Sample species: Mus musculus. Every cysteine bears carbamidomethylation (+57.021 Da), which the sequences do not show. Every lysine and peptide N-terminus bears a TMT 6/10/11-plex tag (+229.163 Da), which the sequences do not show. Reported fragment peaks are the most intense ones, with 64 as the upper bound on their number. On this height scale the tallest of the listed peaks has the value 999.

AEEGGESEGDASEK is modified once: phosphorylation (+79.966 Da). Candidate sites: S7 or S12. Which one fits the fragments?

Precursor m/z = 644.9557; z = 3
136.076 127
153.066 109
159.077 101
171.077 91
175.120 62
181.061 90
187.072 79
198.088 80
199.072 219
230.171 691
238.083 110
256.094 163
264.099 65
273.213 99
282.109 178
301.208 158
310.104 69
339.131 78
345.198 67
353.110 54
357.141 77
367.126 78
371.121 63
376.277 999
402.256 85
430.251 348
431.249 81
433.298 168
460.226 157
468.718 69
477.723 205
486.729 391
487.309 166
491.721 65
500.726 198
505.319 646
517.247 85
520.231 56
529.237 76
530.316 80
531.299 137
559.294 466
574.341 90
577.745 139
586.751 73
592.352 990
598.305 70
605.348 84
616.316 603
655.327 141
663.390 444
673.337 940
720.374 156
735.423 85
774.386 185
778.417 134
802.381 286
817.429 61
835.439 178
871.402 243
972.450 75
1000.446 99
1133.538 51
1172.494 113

The location is S7: AEEGGES[Phospho]EGDASEK. y3 at 592.352, y4 at 663.390 and y6 at 835.439 can be matched with the modification on S7, but not with it on S12.

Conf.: 0.99
Ion assignments: 159.077 -> AS internal, 187.072 -> EG internal, 230.171 -> cleaved tag, 273.213 -> a1, 301.208 -> b1, 376.277 -> y1, 402.256 -> a2, 430.251 -> b2, 431.249 -> b2 isotope, 487.309 -> y2-H2O, 505.319 -> y2, 531.299 -> a3, 559.294 -> b3, 574.341 -> y3-H2O, 592.352 -> y3, 598.305 -> b4-H2O, 616.316 -> b4, 655.327 -> b5-H2O, 663.390 -> y4, 673.337 -> b5, 774.386 -> a6, 778.417 -> y5, 802.381 -> b6, 817.429 -> y6-H2O, 835.439 -> y6, 871.402 -> b7-H3PO4, 1000.446 -> b8-H3PO4, 1172.494 -> b10-H3PO4